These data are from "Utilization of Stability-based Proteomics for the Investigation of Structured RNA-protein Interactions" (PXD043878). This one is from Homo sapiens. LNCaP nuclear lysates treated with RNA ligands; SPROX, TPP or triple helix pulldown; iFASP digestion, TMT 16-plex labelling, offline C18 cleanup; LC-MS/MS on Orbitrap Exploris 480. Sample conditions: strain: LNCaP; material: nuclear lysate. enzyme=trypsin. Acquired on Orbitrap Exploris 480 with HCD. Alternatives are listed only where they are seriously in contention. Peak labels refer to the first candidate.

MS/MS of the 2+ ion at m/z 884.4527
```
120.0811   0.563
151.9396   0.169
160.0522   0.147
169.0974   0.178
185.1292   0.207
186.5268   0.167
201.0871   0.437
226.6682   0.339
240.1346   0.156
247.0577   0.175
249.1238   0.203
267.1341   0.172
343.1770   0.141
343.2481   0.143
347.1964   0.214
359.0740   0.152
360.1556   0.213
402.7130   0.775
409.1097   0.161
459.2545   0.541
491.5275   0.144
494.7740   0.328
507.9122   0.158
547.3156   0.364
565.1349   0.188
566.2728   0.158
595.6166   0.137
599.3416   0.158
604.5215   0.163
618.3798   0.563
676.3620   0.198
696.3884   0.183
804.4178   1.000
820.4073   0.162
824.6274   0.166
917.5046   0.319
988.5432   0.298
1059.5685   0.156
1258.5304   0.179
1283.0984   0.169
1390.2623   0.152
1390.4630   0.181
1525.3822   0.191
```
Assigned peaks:
267.1341  y2
547.3156  b2
676.3620  b3
804.4178  b4
917.5046  b5
988.5432  b6
1059.5685  b7
249.1238  y2-H2O
120.0811  F immonium
Best candidate: [TMTpro]-NQEQLAAELAEFT, confident
Modified residues: a TMTpro tag on the N-terminus; Calculated mass: 1766.9011 Da; Matched intensity: 30%; Bond coverage: 7 of 12; Source protein: Radixin (RDX, P35241); Protein positions: 413-425; Taxon: Homo sapiens; Measured neutral mass: 1766.891 Da